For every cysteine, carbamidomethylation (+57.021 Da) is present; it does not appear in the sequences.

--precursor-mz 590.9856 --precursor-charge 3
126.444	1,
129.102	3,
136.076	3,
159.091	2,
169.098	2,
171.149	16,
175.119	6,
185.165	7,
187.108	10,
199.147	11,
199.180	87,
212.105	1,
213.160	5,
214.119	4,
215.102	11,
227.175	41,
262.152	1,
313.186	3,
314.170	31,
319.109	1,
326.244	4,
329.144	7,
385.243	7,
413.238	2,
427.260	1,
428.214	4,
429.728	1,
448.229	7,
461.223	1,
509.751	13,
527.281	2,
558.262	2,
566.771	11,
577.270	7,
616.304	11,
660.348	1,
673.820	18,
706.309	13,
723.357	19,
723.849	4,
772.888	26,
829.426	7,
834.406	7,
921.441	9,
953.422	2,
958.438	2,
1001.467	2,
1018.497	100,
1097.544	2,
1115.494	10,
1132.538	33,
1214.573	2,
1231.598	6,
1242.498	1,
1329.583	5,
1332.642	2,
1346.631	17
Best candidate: IIVVDVNPSKEEWSR, 0.99
Monoisotopic mass: 1769.9312 Da
Precursor mass error: +2.1 ppm
Backbone bonds with an ion: 14 of 14
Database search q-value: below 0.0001
Source protein: S-(hydroxymethyl)glutathione dehydrogenase (SMACR_06557, A0A8S8ZYN4)
Protein positions: 222-236
Taxon: Sordaria macrospora
Residues the ladder does not order: none
Fragment annotation: 159.091 W immonium | 175.119 y1 | 185.165 internal-IV-CO | 187.108 internal-VD-CO | 199.180 a2 | 213.160 internal-IV | 214.119 internal-VN | 215.102 internal-VD | 227.175 b2 | 262.152 y2 | 313.186 internal-PSK | 314.170 internal-VVD | 326.244 b3 | 329.144 internal-DVN | 413.238 internal-VVDV | 428.214 internal-VDVN | 448.229 y3 | 461.223 y7 2+ | 509.751 y8 2+ | 558.262 y9-NH3 2+ | 566.771 y9 2+ | 577.270 y4 | 616.304 y10 2+ | 673.820 y11 2+ | 706.309 y5 | 723.357 y12 2+ | 772.888 y13 2+ | 829.426 y14 2+ | 834.406 y6 | 921.441 y7 | 1001.467 y8-NH3 | 1018.497 y8 | 1132.538 y9 | 1214.573 y10-NH3 | 1231.598 y10 | 1346.631 y11

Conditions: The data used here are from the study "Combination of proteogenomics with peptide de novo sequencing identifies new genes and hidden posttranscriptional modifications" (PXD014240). Sampled organism(s): Sordaria macrospora. The sample: strain: R19027 (wild type); genotype: wild type; genome: PRJNA391581; material: mycelium; time: 7 days; medium: BMM liquid medium; method: trypsin digestion, pH 8. Peptides were generated by digestion with trypsin.